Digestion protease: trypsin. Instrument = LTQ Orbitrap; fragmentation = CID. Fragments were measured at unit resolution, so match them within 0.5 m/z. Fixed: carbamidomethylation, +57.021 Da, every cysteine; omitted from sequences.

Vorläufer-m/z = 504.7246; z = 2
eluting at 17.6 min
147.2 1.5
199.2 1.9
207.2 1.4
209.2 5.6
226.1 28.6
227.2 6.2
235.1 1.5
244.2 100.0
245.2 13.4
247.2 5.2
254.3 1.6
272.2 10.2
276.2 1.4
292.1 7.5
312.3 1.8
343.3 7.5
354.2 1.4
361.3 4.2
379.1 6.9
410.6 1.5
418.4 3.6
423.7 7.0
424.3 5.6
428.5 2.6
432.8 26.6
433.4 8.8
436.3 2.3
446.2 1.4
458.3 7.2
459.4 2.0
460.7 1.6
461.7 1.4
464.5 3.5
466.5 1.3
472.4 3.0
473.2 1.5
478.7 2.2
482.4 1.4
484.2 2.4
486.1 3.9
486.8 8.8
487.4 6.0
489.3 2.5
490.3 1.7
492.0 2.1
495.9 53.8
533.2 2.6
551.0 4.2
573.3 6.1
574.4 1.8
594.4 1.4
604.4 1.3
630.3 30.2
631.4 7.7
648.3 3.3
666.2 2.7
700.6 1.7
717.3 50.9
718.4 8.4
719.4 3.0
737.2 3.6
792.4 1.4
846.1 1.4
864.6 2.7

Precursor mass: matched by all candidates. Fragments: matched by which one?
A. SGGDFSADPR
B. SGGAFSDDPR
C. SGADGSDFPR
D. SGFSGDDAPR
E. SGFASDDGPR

D fits best.

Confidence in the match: almost certain
Labelled peaks: y2 272.2, y3 343.3, y4 458.3, y5 573.3, y6 630.3, y7 717.3, y8++ 432.8, b3 292.1, b4 379.1, b7 666.2, b8 737.2, b4-H2O 361.3, b6-H2O 533.2, b7-H2O 648.3, p-H2O++ 495.9, y4 iso1 459.4, y5 iso1 574.4, y6 iso1 631.4, y7 iso1 718.4